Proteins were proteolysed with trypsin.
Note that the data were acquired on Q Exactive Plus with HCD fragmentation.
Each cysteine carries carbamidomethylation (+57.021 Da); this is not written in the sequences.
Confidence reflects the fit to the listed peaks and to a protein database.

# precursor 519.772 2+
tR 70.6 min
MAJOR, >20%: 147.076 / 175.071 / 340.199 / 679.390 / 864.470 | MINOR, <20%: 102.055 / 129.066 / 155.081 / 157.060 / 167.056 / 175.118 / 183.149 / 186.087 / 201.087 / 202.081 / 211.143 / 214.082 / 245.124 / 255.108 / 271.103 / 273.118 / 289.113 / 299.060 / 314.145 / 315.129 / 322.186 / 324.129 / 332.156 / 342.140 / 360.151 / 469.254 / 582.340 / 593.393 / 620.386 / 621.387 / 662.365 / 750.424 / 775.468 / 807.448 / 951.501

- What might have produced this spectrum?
  SSGGAPLFFR
Estimated probability: 0.99

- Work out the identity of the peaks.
  175.118 [y1] | 322.186 [y2] | 469.254 [y3] | 582.340 [y4] | 679.390 [y5] | 340.199 [y5++] | 750.424 [y6] | 807.448 [y7] | 864.470 [y8] | 951.501 [y9] | 175.071 [b2] | 289.113 [b4] | 360.151 [b5] | 662.365 [y5-NH3] | 157.060 [b2-H2O] | 214.082 [b3-H2O] | 271.103 [b4-H2O] | 342.140 [b5-H2O] | 147.076 [a2] | 332.156 [a5] | 129.066 [int(GA)] | 183.149 [int(PL-CO)] | 186.087 [int(GGA)] | 202.081 [int(SGG)] | 211.143 [int(PL)] | 273.118 [int(SGGA)]